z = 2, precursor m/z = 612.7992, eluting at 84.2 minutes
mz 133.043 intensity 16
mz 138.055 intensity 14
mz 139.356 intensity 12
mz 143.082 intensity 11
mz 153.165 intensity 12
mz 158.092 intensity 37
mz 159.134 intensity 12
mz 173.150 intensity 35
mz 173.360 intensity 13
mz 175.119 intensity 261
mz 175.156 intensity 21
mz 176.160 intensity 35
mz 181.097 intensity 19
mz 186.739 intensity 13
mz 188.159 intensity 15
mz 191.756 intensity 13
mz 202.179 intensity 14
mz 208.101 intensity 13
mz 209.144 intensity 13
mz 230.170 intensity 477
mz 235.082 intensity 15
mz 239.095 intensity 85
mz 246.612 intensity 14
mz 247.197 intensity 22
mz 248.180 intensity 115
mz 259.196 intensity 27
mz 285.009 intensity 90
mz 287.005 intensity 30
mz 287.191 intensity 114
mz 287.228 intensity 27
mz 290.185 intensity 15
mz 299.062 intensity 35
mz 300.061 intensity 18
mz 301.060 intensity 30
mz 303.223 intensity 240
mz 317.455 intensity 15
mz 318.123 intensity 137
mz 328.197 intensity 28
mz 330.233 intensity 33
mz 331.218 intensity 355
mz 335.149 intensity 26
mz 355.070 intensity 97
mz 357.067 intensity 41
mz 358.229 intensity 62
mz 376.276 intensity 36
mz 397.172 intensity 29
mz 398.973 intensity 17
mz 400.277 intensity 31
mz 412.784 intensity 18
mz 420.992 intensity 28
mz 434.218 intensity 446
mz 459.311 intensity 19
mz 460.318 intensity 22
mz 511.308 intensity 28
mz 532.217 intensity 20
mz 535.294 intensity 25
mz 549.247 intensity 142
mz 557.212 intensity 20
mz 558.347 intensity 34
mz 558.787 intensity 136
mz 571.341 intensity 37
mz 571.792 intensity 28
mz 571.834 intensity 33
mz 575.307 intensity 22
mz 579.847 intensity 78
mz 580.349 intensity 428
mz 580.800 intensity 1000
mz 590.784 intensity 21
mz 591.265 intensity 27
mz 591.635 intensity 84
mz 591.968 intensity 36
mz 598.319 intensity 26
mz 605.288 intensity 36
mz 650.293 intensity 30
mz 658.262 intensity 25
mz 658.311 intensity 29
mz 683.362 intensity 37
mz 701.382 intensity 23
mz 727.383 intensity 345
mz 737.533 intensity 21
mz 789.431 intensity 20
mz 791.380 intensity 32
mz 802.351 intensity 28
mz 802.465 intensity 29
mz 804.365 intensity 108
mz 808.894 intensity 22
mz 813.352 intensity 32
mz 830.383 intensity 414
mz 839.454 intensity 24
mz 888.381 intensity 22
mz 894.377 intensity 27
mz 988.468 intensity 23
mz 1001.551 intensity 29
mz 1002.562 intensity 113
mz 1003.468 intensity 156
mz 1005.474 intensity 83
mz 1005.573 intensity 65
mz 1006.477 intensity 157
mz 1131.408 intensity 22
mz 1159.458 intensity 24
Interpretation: [TMT6plex]-TPM[Oxidation]TDVC[Carbamidomethyl]R - 0.99
Modifications: a TMT 6/10/11-plex tag on the N-terminus, oxidation on M3 and carbamidomethylation on C7; Mass error: -0.2 ppm; Cleavages seen: 6 of 7; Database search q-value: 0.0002; Protein: Laminin subunit beta-1 (LAMB1, P07942); Protein positions: 749-756; Observed mass: 1223.584 Da; Residues whose order the peaks leave open: P2-M3
Fragment assignments:
- 580.800: prec-CH4SO^2
- 230.170: intact tag
- 434.218: y3
- 830.383: y7-CH4SO
- 331.218: b1
- 727.383: b5-CH4SO
- 175.119: y1
- 303.223: a1
- 549.247: y4
- 318.123: y2-NH3
- 158.092: y1-NH3
- 791.380: b5
- 400.277: a2
- 650.293: y5
- 511.308: b3-CH4SO
- 894.377: y7
- 335.149: y2
- 575.307: b3
- 532.217: y4-NH3
- 133.043: imm. C(cam)

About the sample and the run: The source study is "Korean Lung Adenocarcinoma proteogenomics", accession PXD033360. The sample material stems from Homo sapiens. Experimental condition: material: lung tissue; clinical group: never-smoker lung adenocarcinoma without EGFR or ALK alteration; extract: tryptic peptides, high-pH reversed-phase fraction, global proteome; fraction: 10. Proteolytic enzyme: trypsin. The measurements used Q Exactive as the mass spectrometer and HCD for fragmentation.